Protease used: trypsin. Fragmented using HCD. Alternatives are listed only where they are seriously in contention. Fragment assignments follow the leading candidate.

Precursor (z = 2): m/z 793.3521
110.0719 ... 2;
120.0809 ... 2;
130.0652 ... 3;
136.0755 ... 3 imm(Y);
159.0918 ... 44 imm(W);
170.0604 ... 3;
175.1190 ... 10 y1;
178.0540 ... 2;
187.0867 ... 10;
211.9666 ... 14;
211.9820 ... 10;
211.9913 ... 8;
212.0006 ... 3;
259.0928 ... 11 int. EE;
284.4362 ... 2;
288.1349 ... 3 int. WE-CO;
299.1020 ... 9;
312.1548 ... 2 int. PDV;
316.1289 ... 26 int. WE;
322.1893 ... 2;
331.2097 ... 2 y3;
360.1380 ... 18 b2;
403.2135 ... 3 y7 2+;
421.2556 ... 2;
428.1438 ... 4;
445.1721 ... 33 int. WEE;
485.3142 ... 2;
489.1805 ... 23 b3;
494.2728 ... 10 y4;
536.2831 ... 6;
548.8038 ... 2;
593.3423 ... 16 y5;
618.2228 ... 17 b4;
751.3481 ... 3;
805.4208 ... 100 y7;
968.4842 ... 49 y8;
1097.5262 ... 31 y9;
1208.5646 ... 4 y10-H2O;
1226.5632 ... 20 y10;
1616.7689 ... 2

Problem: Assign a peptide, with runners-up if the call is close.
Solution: [+42.0106]-MWEEYPDVYGVR
Confidence: high

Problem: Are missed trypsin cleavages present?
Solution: Zero.

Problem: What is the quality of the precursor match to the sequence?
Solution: Expected m/z 793.3532; deviation -1.4 ppm.